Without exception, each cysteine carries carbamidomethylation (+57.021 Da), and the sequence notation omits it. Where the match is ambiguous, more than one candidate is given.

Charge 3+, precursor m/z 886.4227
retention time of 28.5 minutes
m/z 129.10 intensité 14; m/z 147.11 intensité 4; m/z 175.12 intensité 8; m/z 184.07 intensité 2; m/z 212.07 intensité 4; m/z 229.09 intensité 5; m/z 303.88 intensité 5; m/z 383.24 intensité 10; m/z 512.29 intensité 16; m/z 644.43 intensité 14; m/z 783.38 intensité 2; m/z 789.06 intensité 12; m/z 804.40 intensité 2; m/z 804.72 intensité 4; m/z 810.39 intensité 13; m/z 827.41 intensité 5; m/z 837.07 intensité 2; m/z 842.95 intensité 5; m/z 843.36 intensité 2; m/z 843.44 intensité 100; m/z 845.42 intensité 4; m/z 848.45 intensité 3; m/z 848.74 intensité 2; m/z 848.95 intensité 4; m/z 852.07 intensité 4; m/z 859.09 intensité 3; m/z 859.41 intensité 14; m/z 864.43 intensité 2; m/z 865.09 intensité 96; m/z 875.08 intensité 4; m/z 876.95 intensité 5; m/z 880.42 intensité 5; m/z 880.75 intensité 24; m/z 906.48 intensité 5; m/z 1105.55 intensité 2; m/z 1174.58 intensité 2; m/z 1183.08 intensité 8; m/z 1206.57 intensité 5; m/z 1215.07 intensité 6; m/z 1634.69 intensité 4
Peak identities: 175.12 is y1 +R | 383.24 is y6 2+ | 512.29 is y8 2+ +EE | 848.45 is y14 2+ | 810.39 is y20 3+ | 229.09 is b2 +NN | 1634.69 is b14 | 212.07 is b2-NH3 | 865.09 is prec-CH4SO 3+ | 880.42 is prec-H2O 3+ | 880.75 is prec-NH3 3+ | 848.95 is y14 2+ isotope
Peptide: NNPSCM(+15.99)LESSNRLDEEHRLIAR (confidence 0.90)
Modified residues: oxidation on M6
Theoretical neutral mass: 2656.2446 Da
Precursor mass error: +0.6 ppm
Explained intensity: 45%
Bond coverage: 5 of 21
Protein's organism: Homo sapiens

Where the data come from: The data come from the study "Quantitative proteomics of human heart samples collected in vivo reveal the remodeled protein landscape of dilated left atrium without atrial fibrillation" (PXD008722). Sample: Homo sapiens. Conditions of this sample: material: right atrium biopsy; clinical group: mitral valve regurgitation; fraction: 10. The proteins had been digested by trypsin. Which instrument and fragmentation? Q Exactive and HCD.